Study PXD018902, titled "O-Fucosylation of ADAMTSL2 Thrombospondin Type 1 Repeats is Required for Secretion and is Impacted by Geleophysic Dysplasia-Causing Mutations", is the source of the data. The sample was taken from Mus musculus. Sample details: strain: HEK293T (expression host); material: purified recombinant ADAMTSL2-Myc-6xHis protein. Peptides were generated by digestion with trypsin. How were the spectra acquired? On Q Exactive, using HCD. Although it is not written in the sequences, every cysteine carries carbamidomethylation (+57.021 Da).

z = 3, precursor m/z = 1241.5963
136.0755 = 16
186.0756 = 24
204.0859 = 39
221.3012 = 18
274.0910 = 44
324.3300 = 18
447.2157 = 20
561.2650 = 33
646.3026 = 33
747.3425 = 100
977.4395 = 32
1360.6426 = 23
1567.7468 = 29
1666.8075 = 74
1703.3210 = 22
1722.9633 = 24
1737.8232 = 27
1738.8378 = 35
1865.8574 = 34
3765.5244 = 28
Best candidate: RPMDVYETGIEYIVAQGPTNQGLNVMVWNQN[Deamidated]GK 85%
PTMs: deamidation on N31
Precursor mass error: -5.3 ppm
Residues the ladder does not order: R1-E11, Y12-I13, Q16-Q21, G22-V25, M26-V27, Q30-K33
What each peak is:
m/z 747.3425: y6
m/z 1666.8075: b14
m/z 1738.8378: b15 M+1
m/z 561.2650: y5
m/z 646.3026: b11++
m/z 977.4395: y8
m/z 1567.7468: b13
m/z 1737.8232: b15
m/z 1360.6426: y12
m/z 447.2157: y4
m/z 136.0755: imm. Y